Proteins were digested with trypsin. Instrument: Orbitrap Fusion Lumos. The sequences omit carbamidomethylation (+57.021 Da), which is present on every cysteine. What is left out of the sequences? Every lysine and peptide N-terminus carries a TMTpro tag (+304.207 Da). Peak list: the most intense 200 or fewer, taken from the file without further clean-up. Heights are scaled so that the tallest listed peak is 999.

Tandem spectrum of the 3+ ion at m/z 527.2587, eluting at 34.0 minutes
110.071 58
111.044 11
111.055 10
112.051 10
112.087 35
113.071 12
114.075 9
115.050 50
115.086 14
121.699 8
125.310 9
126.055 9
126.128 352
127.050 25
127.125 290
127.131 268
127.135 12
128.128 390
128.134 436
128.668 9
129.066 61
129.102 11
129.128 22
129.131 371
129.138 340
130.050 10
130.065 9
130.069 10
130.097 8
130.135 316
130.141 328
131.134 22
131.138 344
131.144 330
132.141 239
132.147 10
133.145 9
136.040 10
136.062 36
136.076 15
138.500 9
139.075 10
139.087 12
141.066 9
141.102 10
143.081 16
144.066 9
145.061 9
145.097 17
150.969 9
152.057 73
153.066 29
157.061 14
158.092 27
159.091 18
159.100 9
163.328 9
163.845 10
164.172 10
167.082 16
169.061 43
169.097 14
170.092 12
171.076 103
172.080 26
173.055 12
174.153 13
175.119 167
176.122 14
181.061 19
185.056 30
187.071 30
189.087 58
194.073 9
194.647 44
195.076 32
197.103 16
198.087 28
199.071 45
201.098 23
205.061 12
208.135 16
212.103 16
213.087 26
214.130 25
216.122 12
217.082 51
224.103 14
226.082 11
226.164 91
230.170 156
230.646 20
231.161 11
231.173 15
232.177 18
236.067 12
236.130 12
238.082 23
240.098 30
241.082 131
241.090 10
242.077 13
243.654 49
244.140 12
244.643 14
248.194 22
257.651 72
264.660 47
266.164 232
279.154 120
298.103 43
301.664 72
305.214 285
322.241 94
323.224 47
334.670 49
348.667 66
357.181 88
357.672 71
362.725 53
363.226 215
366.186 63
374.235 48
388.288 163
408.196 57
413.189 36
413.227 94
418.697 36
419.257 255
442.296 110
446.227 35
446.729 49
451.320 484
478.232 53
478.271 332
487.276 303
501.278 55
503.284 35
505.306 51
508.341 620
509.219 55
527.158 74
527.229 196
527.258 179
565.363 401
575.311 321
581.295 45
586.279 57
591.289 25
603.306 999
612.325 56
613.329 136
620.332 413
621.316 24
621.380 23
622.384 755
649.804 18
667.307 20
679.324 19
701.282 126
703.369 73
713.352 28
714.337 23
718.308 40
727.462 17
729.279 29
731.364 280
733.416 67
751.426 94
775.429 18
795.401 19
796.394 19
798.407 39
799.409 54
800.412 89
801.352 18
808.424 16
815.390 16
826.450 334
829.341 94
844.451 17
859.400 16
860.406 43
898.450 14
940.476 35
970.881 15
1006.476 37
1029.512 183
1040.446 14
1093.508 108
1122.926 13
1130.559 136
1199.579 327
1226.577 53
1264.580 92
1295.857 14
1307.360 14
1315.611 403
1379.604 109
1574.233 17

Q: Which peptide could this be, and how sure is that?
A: NS(+79.97)DQEGGGK
Certainty: 99%

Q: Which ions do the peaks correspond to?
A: reporter (126.128); reporter (127.125); reporter (127.131); reporter (127.135); reporter (128.128); reporter (128.134); reporter (129.128); reporter (129.131); reporter (129.138); reporter (130.135); reporter (130.141); reporter (131.134); reporter (131.138); reporter (131.144); reporter (132.141); reporter (132.147); reporter (133.145); y1²⁺ (226.164); whole tag (305.214); b1 (419.257); y1 (451.320); y2 (508.341); precursor³⁺ (527.258); y3 (565.363); b3-H3PO4 (603.306); y4 (622.384); b3 (701.282); b4-H3PO4 (731.364); y5-H2O (733.416); y5 (751.426); b4 (829.341); b5-H3PO4 (860.406)